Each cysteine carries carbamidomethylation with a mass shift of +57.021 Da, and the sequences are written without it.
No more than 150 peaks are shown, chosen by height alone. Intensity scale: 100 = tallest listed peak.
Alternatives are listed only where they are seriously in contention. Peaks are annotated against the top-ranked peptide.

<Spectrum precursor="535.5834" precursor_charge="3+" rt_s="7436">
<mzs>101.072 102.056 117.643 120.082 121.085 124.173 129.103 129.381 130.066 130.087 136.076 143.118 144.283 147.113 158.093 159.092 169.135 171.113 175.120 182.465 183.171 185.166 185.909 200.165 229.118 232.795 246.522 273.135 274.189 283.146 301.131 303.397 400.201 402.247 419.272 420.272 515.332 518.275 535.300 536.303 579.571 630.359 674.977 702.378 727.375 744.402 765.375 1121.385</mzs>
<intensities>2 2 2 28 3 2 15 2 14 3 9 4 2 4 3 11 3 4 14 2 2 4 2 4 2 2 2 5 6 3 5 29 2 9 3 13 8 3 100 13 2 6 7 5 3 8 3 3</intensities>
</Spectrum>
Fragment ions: 101.07 is Imm-Q, 158.09 is y1-NH3, 159.09 is Imm-W, 175.12 is y1, 273.14 is a2, 274.19 is y2, 301.13 is b2, 400.20 is b3, 402.25 is y3, 515.33 is y4, 630.36 is y5, 727.38 is y6-NH3, 744.40 is y6
Suggested sequence: NWVDCWNDLQVR
Estimated confidence: 0.99
Theoretical neutral mass: 1603.7202 Da
Precursor mass error: +5.1 ppm
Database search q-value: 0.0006
Precursor neutral mass: 1603.728 Da
Order taken from the database: N1-W2, D4-W6

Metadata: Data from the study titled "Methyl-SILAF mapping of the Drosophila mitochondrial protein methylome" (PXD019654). Origin (species): Drosophila melanogaster. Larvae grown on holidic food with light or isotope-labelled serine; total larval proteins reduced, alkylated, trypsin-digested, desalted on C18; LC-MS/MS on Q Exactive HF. The protease here was trypsin. Fragmentation type: HCD.